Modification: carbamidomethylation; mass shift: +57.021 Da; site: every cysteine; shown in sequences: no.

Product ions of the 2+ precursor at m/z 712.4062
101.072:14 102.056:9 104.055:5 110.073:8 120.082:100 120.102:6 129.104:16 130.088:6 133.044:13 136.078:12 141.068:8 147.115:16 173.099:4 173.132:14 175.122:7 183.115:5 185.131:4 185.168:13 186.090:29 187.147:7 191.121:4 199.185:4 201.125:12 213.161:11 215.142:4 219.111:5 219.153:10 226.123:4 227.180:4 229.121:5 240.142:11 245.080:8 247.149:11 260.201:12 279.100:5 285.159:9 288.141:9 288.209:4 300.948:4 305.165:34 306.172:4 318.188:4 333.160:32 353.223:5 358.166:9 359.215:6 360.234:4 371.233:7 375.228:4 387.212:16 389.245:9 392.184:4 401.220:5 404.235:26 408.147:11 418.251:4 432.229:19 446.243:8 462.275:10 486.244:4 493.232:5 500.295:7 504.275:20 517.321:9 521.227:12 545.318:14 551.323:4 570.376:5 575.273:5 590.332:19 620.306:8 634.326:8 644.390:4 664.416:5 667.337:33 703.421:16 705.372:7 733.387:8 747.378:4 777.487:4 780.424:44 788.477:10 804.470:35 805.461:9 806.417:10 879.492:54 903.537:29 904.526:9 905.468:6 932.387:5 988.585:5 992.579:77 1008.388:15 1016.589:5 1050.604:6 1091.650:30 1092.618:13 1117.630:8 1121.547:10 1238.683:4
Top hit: GGAFVLVLYDEIK (prob. 50%) or GGAFVLVLYDELK (prob. 50%)
Leucine and isoleucine cannot be told apart here.
Annotation for the leading candidate: {"102.056": "E immonium", "120.082": "F immonium", "129.104": "y1-H2O", "130.088": "y1-NH3", "136.078": "Y immonium", "147.115": "y1", "185.168": "int(VL-CO)", "186.090": "b3", "213.161": "int(VL)", "219.153": "int(FV-CO)", "245.080": "int(DE)", "247.149": "int(FV)", "260.201": "y2", "279.100": "int(YD)", "305.165": "a4", "318.188": "int(AFV)", "333.160": "b4", "358.166": "int(DEI)", "360.234": "int(FVL)", "371.233": "y3-H2O", "389.245": "y3", "392.184": "int(LYD)", "404.235": "a5", "408.147": "int(YDE)", "432.229": "b5", "504.275": "y4", "517.321": "a6", "545.318": "b6", "644.390": "b7", "667.337": "y5", "780.424": "y6", "879.492": "y7", "992.579": "y8", "1091.650": "y9"}

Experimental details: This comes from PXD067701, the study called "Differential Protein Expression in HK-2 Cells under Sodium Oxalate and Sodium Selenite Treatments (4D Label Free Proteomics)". Sample species: Homo sapiens. Sample details: strain: HK-2; material: cells; treatment: sodium oxalate. The sample was digested using trypsin. Run on Q Exactive, fragmented with HCD.